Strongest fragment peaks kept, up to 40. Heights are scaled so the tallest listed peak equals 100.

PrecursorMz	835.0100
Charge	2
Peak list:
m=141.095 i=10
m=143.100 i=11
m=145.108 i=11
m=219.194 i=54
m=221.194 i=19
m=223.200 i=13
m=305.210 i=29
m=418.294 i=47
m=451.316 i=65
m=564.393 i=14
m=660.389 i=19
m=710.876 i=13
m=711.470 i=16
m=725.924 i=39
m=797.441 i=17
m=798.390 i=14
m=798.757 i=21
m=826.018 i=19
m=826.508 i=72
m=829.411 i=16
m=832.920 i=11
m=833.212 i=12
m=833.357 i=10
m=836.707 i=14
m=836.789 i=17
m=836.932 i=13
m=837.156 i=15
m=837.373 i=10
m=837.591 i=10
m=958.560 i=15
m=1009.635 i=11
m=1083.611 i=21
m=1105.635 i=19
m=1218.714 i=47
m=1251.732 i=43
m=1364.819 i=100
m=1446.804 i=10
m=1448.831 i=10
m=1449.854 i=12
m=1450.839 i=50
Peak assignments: 451.316 = y1 +K(itraq8), 564.393 = y2 +I, 711.470 = y3 +F, 1009.635 = y6 +ANL, 1251.732 = y8 +NQ, 418.294 = b1 +(itraq8)-L, 660.389 = b3 +NQ, 958.560 = b6 +ANL, 1105.635 = b7 +F, 1218.714 = b8 +I, 826.018 = p-H2O 2+, 826.508 = p-NH3 2+, 305.210 = intact tag
Matches: {"(itraq8)-LNQANLFIK(itraq8)": 0.95}
PTMs: an iTRAQ 8-plex tag on the N-terminus and an iTRAQ 8-plex tag on K9 | Elemental formula: C63[13C]14H129N19[15N]2O19 | Cleavages seen: 5 of 8 | Protein: Cytochrome c oxidase subunit 2 (cox2, F1DGM7) | Location: 217-225 | Species: Phaeodactylum tricornutum | Residues the ladder does not order: N2-Q3, A4-L6

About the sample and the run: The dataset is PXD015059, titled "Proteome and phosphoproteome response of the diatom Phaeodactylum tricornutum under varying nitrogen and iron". Taxon: Phaeodactylum tricornutum. Recorded for this sample: material: cells. For digestion, trypsin was used. Run on LTQ Orbitrap Velos.